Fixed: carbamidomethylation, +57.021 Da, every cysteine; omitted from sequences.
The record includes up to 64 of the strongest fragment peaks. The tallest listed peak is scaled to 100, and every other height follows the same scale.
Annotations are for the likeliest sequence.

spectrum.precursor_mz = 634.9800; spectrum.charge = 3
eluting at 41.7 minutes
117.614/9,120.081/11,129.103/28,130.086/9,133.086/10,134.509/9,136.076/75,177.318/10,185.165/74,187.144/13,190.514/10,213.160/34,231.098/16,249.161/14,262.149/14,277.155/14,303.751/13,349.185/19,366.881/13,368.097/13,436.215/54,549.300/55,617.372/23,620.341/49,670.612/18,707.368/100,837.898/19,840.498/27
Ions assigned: {"136.076": "imm. Y", "185.165": "a2", "213.160": "b2", "231.098": "int TE", "262.149": "y2", "349.185": "y3", "436.215": "y4", "549.300": "y5", "620.341": "y6", "707.368": "y7"}
Candidate: LVTEMGTYATQSALSSSR with an M+1 precursor, high
Modifications: none | Theoretical neutral mass: 1900.9200 Da | Backbone bonds with an ion: 7 of 17 | From protein: Coatomer subunit beta (COPB1, P53618) | Residues: 514-531 | Taxon: Homo sapiens | Precursor neutral mass: 1901.918 Da (M+1 peak)

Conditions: The sample comes from Homo sapiens. Proteins were cut into peptides with trypsin. Note that fragmentation was by HCD.